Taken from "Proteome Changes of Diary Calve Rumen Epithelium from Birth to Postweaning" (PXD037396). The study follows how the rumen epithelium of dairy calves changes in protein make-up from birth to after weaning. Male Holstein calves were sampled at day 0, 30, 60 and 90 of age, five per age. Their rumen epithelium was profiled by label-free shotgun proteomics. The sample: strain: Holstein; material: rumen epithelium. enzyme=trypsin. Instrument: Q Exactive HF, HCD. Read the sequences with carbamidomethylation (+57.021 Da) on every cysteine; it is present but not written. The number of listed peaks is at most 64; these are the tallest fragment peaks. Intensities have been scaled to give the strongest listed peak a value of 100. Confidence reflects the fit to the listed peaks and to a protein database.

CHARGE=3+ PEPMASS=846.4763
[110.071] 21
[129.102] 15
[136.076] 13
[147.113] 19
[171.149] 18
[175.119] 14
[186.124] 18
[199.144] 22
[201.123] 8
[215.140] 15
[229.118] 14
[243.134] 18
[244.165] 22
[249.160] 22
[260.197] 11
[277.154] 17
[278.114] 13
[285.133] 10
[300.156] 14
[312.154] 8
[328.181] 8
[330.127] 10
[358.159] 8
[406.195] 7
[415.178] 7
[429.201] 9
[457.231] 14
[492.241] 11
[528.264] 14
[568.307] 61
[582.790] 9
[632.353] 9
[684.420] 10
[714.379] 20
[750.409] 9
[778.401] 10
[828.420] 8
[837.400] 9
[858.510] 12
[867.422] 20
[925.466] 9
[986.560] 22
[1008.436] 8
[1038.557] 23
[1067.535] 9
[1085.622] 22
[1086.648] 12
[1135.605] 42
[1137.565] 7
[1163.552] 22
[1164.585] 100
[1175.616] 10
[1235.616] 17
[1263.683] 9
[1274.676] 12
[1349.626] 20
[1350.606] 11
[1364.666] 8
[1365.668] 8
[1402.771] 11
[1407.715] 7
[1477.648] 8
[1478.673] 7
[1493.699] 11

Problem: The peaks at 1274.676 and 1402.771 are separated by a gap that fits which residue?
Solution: Between the peaks lies a gap of 128.095, matching lysine (K), for which the residue mass is 128.095.

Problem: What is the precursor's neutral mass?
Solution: M = (m/z − 1.00728) × 3 = 2536.407 Da.

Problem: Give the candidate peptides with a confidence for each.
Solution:
- IEGLDIHFIHVKPPNLPSGQTPK (90%)

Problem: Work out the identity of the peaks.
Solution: {"y1": 147.113, "y2": 244.165, "y7": 714.379, "y11": 1135.605, "y11^2+": 568.307, "y12": 1263.683, "y12^2+": 632.353, "b2": 243.134, "b3": 300.156, "b5": 528.264, "b7": 778.401, "b8": 925.466, "b9": 1038.557, "b10": 1175.616, "b11": 1274.676, "b12": 1402.771, "b13^2+": 750.409, "y1-18": 129.102, "y3-17": 328.181, "a2": 215.140, "EGLD internal": 415.178, "immonium H": 110.071}